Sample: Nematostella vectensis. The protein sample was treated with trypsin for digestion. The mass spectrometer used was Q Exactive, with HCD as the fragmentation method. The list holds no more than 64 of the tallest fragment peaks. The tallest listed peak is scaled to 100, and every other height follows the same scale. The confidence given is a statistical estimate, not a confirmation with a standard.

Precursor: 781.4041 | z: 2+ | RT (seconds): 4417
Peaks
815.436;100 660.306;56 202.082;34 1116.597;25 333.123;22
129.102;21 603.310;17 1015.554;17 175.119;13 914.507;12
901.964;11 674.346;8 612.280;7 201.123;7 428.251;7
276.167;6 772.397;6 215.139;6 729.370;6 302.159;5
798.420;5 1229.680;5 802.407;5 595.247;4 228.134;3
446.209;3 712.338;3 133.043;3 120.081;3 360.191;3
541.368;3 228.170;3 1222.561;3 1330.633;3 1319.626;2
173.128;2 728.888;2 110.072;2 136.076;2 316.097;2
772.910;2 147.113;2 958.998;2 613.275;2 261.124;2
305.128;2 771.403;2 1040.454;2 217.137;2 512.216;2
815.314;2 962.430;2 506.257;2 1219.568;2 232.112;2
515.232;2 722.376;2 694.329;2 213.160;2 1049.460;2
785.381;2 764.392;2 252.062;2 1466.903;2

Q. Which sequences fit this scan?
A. SNMLTTVPTNSQLR, 99%

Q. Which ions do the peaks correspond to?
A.
m/z 175.12: y1
m/z 815.44: y7
m/z 914.51: y8
m/z 1015.55: y9
m/z 1116.60: y10
m/z 1229.68: y11
m/z 202.08: b2
m/z 333.12: b3
m/z 446.21: b4
m/z 798.42: y7-NH3
m/z 728.89: y13-H2O 2+
m/z 316.10: b3-NH3
m/z 305.13: a3
m/z 772.40: p-H2O 2+
m/z 173.13: int(TV-CO)
m/z 201.12: int(TV)
m/z 215.14: int(LT)